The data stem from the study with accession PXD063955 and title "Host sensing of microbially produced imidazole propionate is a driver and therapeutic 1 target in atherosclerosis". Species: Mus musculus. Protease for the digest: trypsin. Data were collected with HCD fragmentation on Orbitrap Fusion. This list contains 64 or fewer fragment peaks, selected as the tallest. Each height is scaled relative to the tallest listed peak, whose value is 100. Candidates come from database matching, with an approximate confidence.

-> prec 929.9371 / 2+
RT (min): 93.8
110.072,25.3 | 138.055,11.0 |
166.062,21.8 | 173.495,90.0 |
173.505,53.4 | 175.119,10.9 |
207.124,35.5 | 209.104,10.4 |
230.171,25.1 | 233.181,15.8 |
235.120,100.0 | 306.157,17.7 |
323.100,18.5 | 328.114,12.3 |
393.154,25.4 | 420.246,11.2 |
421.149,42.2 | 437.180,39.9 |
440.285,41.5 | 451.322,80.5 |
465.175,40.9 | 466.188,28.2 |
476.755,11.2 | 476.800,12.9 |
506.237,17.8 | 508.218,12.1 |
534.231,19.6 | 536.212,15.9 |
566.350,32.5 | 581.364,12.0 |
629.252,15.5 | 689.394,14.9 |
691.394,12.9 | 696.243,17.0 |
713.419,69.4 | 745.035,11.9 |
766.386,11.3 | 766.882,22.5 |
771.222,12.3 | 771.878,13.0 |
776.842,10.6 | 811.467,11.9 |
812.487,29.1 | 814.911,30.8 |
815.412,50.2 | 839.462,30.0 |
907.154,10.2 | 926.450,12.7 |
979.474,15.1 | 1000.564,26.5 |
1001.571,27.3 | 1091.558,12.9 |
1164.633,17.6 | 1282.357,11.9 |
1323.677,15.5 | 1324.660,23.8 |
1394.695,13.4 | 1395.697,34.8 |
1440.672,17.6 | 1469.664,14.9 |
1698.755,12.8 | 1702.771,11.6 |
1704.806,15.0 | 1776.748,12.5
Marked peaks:
y1: 451.322
y3: 713.419
y11(2+) M+1: 815.412
b7-18(2+): 421.149
b4: 465.175
a4: 437.180
y2: 566.350
y11(2+): 814.911
y4: 812.487
internal-PHAC[Carbamidomethyl]: 466.188
y6 M+1: 1001.571
y6: 1000.564
Imm-H: 110.072
internal-PHA: 306.157
b6: 696.243
b5: 536.212
internal-PHAC[Carbamidomethyl]Y: 629.252
y9: 1394.695
b3: 328.114
a5: 508.218
y10(2+): 766.386
Interpretation: DDPHAC[Carbamidomethyl]YSTVFDK[TMTpro] (prob. 99%)
Elemental formula: C75[13C]7H120N18[15N]2O27S
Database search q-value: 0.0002
Protein match: Albumin (ALB, P02769)
Protein positions: 387-399
Protein's organism: Bos taurus
Measured neutral mass: 1857.860 Da